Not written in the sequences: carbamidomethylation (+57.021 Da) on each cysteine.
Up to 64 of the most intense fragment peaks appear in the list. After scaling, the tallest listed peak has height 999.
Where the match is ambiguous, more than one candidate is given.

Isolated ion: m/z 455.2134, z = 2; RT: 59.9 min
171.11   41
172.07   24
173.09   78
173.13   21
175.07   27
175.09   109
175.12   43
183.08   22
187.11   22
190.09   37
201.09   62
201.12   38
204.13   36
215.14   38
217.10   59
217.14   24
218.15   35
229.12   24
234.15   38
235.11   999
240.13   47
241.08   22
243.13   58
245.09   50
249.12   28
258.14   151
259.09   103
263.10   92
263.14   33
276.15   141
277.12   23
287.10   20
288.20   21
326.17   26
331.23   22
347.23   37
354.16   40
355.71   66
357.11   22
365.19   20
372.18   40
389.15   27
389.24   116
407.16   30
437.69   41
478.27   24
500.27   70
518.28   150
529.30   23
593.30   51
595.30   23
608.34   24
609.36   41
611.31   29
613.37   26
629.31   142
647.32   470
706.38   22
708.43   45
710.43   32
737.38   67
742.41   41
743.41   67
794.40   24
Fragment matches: 276.15: y2 +EK; 389.24: y3 +I; 518.28: y4 +E; 647.32: y5 +E; 263.10: b2 +DF; 258.14: y2-H2O; 500.27: y4-H2O; 629.31: y5-H2O; 245.09: b2-H2O; 235.11: a2; 215.14: int EI-CO; 241.08: int EE-H2O; 243.13: int EI; 249.12: int FE-CO; 259.09: int EE; 277.12: int FE; 354.16: int EEI-H2O; 372.18: int EEI
Sequences that fit:
* DFEEIEK [99%]
Molecular formula: C40H60N8O16
Monoisotopic mass: 908.4127 Da
Matched intensity: 62%
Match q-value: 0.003
Organism: Aquifex aeolicus
Specificity: one end was not made by the enzyme
Stretches of unproven order: D1-F2, E6-K7

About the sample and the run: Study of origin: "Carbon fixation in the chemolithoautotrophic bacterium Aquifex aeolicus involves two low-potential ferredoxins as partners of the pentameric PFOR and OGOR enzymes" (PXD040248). The sample originates from Aquifex aeolicus. For digestion, trypsin was used. Instrument: Q Exactive, HCD.